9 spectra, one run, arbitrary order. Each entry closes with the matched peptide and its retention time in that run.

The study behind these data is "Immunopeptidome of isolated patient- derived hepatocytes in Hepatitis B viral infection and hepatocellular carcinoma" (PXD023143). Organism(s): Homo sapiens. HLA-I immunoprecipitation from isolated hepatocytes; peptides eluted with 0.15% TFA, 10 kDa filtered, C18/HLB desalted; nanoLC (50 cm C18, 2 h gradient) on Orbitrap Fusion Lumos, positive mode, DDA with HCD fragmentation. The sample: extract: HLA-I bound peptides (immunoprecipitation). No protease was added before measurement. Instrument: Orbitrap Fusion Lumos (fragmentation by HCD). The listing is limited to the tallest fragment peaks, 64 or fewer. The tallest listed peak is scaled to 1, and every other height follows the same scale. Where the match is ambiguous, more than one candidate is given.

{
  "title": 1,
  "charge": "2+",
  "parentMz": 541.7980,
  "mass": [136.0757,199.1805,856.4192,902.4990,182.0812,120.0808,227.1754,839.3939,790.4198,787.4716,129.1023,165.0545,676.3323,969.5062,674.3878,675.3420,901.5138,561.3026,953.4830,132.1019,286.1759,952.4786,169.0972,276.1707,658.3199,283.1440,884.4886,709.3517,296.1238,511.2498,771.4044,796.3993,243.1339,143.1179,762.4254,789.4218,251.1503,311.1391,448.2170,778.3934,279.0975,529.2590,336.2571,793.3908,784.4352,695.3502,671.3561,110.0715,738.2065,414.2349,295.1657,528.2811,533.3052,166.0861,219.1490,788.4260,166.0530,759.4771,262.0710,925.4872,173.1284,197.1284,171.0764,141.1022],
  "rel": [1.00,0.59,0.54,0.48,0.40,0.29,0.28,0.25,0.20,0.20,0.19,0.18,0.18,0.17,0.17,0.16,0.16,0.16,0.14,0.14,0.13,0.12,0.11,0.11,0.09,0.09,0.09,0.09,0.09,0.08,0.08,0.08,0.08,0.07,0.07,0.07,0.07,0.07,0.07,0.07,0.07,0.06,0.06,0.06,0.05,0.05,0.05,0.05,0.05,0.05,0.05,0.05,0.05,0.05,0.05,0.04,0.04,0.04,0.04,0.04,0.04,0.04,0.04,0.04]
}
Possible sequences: {"ILFKGDLNY": "confident, 99%"}
Peak assignments: 120.0808 imm. F | 136.0757 imm. Y | 182.0812 y1 | 199.1805 a2 | 227.1754 b2 | 276.1707 int. FK | 279.0975 y2-NH3 | 296.1238 y2 | 414.2349 int. KGDL | 448.2170 int. FKGD | 674.3878 b6 | 709.3517 y6 | 759.4771 a7 | 787.4716 b7 | 839.3939 y7-NH3 | 856.4192 y7 | 884.4886 b8-NH3 | 901.5138 b8 | 952.4786 y8-NH3 | 969.5062 y8
tR = 64.2 min

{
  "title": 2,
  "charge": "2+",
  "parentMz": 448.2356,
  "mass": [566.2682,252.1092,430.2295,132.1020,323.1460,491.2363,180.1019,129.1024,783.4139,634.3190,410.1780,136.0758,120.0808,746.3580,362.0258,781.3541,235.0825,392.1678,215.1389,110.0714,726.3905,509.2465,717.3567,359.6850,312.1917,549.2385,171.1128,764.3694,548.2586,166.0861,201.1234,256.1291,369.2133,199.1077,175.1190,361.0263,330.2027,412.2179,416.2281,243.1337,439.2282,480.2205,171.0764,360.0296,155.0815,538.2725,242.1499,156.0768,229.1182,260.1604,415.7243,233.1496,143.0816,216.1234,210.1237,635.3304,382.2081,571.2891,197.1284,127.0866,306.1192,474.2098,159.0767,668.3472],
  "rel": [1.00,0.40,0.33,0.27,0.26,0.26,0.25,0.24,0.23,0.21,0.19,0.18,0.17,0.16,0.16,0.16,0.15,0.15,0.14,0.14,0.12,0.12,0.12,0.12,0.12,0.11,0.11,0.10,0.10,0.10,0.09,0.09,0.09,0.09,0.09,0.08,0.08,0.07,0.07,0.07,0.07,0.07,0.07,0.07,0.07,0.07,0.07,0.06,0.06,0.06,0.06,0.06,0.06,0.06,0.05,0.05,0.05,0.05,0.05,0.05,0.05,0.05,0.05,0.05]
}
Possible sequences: {"NHASVGPTL": "confident, 99%"}
Peak assignments: 110.0714 imm. H | 127.0866 int. GP-CO | 132.1020 y1 | 155.0815 int. GP | 159.0767 int. AS | 171.1128 int. PT-CO | 199.1077 int. PT | 215.1389 y2-H2O | 233.1496 y2 | 235.0825 b2-NH3 | 252.1092 b2 | 256.1291 int. GPT | 306.1192 b3-NH3 | 312.1917 y3-H2O | 323.1460 b3 | 330.2027 y3 | 369.2133 y4-H2O | 382.2081 y8-H2O 2+ | 392.1678 b4-H2O | 410.1780 b4 | 439.2282 prec-H2O 2+ | 491.2363 b5-H2O | 509.2465 b5 | 538.2725 a6 | 548.2586 b6-H2O | 549.2385 b6-NH3 | 566.2682 b6 | 746.3580 b8-H2O | 764.3694 b8
tR = 41.1 min

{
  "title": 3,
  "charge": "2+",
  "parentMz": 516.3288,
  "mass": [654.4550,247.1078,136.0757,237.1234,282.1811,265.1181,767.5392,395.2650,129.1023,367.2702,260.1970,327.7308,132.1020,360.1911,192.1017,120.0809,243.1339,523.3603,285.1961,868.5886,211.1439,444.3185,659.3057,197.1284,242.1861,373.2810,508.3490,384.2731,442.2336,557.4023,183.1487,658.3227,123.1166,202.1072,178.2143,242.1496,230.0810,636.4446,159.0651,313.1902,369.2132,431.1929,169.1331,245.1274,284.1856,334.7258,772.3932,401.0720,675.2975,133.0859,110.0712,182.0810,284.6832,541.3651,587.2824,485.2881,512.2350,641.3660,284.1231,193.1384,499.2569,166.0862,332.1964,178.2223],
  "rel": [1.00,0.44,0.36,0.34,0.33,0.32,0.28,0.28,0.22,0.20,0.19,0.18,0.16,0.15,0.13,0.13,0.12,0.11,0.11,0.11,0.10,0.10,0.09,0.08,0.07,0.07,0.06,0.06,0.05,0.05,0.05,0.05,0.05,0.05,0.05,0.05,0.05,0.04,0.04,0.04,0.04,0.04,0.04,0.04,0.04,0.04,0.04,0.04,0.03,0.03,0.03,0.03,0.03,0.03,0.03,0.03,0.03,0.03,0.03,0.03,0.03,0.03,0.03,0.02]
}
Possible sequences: {"YTIPLAIKL": "confident, 99%"}
Peak assignments: 132.1020 y1 | 136.0757 imm. Y | 183.1487 int. IP-CO | 211.1439 int. IP | 237.1234 a2 | 242.1861 y2-H2O | 247.1078 b2-H2O | 260.1970 y2 | 265.1181 b2 | 282.1811 int. PLA | 327.7308 y6 2+ | 360.1911 b3-H2O | 373.2810 y3 | 384.2731 y7 2+ | 395.2650 int. IPLA | 444.3185 y4 | 523.3603 int. PLAIK | 557.4023 y5 | 641.3660 b6-H2O | 654.4550 y6 | 767.5392 y7 | 868.5886 y8
tR = 83.4 min

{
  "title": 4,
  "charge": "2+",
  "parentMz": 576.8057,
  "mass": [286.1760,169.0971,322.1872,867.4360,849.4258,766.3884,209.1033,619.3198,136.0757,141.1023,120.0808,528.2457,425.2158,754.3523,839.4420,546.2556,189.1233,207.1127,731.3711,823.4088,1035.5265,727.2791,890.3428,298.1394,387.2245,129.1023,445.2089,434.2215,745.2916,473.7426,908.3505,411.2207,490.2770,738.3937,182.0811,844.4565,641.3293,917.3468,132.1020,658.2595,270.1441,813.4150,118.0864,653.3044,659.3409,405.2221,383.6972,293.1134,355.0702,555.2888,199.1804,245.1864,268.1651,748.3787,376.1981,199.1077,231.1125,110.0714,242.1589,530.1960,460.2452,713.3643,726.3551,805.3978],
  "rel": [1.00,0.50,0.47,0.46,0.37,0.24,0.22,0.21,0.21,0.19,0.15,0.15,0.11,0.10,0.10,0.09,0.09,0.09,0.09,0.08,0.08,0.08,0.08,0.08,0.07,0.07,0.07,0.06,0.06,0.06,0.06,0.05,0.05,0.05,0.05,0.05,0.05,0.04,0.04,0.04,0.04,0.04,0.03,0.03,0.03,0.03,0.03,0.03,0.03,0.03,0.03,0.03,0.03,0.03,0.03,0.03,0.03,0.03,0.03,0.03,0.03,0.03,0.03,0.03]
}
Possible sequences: {"AHLPAEFTPAV": "confident, 99%"}
Peak assignments: 110.0714 imm. H | 118.0864 y1 | 120.0808 imm. F | 141.1023 int. PA-CO | 169.0971 int. PA | 189.1233 y2 | 199.1077 int. TP | 209.1033 b2 | 268.1651 y3-H2O | 270.1441 int. TPA | 286.1760 y3 | 298.1394 int. PAE | 322.1872 b3 | 383.6972 b7 2+ | 387.2245 y4 | 411.2207 int. LPAE | 425.2158 b8-H2O 2+ | 434.2215 b8 2+ | 445.2089 int. PAEF | 473.7426 b9-H2O 2+ | 490.2770 b5 | 546.2556 int. PAEFT | 619.3198 b6 | 738.3937 a7 | 748.3787 b7-H2O | 766.3884 b7 | 813.4150 y8-H2O | 839.4420 a8 | 849.4258 b8-H2O | 867.4360 b8 | 1035.5265 b10
tR = 63.5 min

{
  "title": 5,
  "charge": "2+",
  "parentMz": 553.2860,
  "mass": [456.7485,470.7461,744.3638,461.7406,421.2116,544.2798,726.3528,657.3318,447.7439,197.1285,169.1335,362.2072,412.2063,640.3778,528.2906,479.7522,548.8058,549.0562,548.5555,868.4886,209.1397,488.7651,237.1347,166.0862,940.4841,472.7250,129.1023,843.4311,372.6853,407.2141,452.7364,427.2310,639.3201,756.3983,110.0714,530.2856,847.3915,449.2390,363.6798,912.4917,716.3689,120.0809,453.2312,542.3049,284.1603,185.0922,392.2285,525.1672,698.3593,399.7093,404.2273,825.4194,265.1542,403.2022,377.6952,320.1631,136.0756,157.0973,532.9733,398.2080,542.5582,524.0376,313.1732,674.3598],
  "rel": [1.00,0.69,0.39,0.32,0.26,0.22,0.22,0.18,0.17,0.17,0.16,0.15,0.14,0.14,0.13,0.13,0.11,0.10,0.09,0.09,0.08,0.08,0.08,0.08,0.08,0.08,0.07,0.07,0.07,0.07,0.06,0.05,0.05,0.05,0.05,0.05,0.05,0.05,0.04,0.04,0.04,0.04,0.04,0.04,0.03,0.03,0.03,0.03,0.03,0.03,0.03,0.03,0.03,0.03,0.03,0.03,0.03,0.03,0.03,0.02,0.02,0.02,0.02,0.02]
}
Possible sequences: {"ERNKESPVF": "confident, 99%"}
Peak assignments: 120.0809 imm. F | 157.0973 int. SP-CO | 166.0862 y1 | 169.1335 int. PV-CO | 185.0922 int. SP | 197.1285 int. PV | 265.1542 y2 | 284.1603 int. SPV | 320.1631 b5-H2O 2+ | 362.2072 y3 | 363.6798 b6-H2O 2+ | 372.6853 b6 2+ | 412.2063 b7-H2O 2+ | 421.2116 b7 2+ | 449.2390 y4 | 461.7406 b8-H2O 2+ | 470.7461 b8 2+ | 488.7651 y8 2+ | 528.2906 b4 | 544.2798 prec-H2O 2+ | 639.3201 b5-H2O | 657.3318 b5 | 716.3689 a6 | 726.3528 b6-H2O | 744.3638 b6 | 912.4917 a8 | 940.4841 b8
tR = 36.2 min

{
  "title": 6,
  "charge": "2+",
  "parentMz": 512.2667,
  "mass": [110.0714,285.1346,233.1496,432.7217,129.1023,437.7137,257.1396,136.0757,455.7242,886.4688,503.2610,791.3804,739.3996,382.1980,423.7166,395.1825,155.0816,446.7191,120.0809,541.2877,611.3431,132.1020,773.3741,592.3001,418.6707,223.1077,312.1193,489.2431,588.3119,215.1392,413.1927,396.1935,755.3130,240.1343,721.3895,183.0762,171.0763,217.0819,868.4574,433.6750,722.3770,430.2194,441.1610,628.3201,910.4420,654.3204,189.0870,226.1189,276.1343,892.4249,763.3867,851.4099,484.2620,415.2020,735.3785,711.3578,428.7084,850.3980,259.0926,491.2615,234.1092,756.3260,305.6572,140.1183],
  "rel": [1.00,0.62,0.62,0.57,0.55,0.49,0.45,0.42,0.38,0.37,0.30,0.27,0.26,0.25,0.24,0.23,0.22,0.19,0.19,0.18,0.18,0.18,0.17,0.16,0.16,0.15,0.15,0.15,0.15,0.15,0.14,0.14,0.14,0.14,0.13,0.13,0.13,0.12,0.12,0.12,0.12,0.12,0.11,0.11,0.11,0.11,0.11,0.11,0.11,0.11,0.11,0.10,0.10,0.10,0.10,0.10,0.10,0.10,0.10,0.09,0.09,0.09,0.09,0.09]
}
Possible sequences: {"HFQKSYTL": "confident, 99%"}
Peak assignments: 110.0714 imm. H | 120.0809 imm. F | 132.1020 y1 | 136.0757 imm. Y | 215.1392 y2-H2O | 233.1496 y2 | 257.1396 a2 | 276.1343 int. FQ | 285.1346 b2 | 305.6572 b5-H2O 2+ | 395.1825 b3-H2O | 396.1935 b6 2+ | 413.1927 b3 | 437.7137 b7-H2O 2+ | 446.7191 b7 2+ | 491.2615 int. FQKS | 503.2610 prec-H2O 2+ | 541.2877 b4 | 611.3431 y5 | 628.3201 b5 | 721.3895 y6-H2O | 722.3770 y6-NH3 | 739.3996 y6 | 763.3867 a6 | 773.3741 b6-H2O | 791.3804 b6 | 868.4574 y7-H2O | 886.4688 y7 | 892.4249 b7
tR = 38.0 min

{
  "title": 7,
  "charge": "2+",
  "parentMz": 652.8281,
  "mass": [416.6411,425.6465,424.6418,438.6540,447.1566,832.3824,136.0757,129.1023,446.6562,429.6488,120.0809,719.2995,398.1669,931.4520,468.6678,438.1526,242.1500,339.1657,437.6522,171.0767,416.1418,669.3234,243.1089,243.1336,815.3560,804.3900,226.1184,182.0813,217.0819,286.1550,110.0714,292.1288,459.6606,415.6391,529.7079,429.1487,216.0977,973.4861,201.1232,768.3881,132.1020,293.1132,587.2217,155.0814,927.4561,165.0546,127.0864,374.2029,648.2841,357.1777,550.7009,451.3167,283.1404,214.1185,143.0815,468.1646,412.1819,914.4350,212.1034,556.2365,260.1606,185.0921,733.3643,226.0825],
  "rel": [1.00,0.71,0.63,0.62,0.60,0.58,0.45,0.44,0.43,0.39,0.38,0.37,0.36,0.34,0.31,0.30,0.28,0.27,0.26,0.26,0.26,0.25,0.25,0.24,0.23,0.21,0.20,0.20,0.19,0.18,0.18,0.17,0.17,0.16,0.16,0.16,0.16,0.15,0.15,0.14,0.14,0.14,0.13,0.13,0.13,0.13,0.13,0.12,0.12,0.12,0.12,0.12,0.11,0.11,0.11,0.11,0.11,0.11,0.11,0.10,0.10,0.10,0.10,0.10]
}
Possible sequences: {"YPANDSALVNQL": "confident, 99%"}
Peak assignments: 132.1020 y1 | 136.0757 imm. Y | 242.1500 y2-H2O | 243.1336 y2-NH3 | 260.1606 y2 | 283.1404 int. PAN | 357.1777 y3-NH3 | 374.2029 y3 | 398.1669 int. PAND | 556.2365 int. PANDSA | 719.2995 b7 | 804.3900 a8 | 815.3560 b8-NH3 | 832.3824 b8 | 931.4520 b9 | 973.4861 y9
tR = 67.0 min

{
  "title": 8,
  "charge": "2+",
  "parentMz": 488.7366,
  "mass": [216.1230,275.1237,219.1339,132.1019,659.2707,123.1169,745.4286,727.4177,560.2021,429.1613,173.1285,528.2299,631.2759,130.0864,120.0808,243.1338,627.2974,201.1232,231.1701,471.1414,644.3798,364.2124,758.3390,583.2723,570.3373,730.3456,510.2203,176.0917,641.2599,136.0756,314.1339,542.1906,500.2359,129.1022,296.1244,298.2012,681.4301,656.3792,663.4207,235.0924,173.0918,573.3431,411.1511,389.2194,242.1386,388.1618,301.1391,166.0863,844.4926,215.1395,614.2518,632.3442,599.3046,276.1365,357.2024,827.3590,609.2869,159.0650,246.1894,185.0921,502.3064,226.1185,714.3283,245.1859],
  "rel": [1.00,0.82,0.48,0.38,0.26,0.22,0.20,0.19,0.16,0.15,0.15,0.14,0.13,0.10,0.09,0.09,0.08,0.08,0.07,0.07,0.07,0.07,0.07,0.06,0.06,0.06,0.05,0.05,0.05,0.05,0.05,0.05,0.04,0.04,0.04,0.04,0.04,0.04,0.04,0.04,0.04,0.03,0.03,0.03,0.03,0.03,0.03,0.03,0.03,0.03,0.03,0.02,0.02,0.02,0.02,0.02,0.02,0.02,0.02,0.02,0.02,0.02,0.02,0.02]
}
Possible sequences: {"MPSEDVVSL": "confident, 99%"}
Peak assignments: 132.1019 y1 | 201.1232 y2-H2O | 219.1339 y2 | 296.1244 int. PSE-H2O | 314.1339 int. PSE | 429.1613 int. PSED | 528.2299 int. PSEDV | 542.1906 b5-H2O | 560.2021 b5 | 627.2974 int. PSEDVV | 631.2759 a6 | 641.2599 b6-H2O | 659.2707 b6 | 730.3456 a7 | 758.3390 b7 | 827.3590 b8-H2O
tR = 67.6 min

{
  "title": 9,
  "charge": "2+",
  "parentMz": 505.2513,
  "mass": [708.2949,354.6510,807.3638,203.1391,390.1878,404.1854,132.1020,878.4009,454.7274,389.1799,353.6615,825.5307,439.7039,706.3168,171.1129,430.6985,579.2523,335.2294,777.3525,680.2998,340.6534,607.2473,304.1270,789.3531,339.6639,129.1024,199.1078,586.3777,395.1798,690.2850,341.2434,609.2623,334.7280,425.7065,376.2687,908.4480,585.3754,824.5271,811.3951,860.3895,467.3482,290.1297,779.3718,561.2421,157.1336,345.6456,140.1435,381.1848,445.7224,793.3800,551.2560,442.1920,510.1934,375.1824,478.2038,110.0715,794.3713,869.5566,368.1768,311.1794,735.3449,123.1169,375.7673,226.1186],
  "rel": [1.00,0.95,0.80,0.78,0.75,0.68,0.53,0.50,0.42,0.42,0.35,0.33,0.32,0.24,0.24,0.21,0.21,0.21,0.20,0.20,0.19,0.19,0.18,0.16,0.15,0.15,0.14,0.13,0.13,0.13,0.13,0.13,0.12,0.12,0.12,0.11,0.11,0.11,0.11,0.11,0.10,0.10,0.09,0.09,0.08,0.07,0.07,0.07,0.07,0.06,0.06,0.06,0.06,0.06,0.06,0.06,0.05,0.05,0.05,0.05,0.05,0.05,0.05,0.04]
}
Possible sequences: {"TPQDHEVAL": "confident, 99%"}
Peak assignments: 110.0715 imm. H | 132.1020 y1 | 171.1129 a2 | 199.1078 b2 | 203.1391 y2 | 226.1186 int. PQ | 290.1297 b5 2+ | 345.6456 b6-H2O 2+ | 354.6510 b6 2+ | 395.1798 b7-H2O 2+ | 404.1854 b7 2+ | 430.6985 b8-H2O 2+ | 439.7039 b8 2+ | 442.1920 b4 | 445.7224 y8-H2O 2+ | 454.7274 y8 2+ | 478.2038 int. PQDH | 510.1934 int. QDHE | 551.2560 a5 | 561.2421 b5-H2O | 579.2523 b5 | 607.2473 int. PQDHE | 680.2998 a6 | 690.2850 b6-H2O | 706.3168 int. PQDHEV | 708.2949 b6 | 779.3718 a7 | 789.3531 b7-H2O | 793.3800 y7-H2O | 794.3713 y7-NH3 | 807.3638 b7 | 811.3951 y7 | 860.3895 b8-H2O | 878.4009 b8 | 908.4480 y8
tR = 41.9 min